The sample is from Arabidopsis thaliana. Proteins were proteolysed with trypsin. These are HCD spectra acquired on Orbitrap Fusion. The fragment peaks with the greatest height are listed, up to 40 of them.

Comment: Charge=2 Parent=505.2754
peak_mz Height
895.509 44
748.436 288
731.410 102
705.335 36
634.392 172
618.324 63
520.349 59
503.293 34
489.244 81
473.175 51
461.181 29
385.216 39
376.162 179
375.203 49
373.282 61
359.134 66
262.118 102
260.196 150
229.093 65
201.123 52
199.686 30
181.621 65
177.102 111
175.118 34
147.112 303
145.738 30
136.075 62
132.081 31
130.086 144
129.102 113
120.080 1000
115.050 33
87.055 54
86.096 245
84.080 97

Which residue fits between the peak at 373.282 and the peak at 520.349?
The separation is 147.067, consistent with phenylalanine (F) at residue mass 147.068.

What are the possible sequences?
GGFNNFIIK
Confidence: 0.99

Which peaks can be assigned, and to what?
* 84.080 = imm(K-NH3)
* 86.096 = imm(L/I)
* 87.055 = a2
* 115.050 = b2
* 120.080 = imm(F)
* 129.102 = y1-H2O
* 130.086 = y1-NH3
* 147.112 = y1
* 229.093 = internal NN
* 260.196 = y2
* 262.118 = b3
* 359.134 = b4-NH3
* 373.282 = y3
* 375.203 = internal NFI
* 376.162 = b4
* 473.175 = b5-NH3
* 489.244 = internal NNFI
* 520.349 = y4
* 634.392 = y5
* 731.410 = y6-NH3
* 748.436 = y6
* 895.509 = y7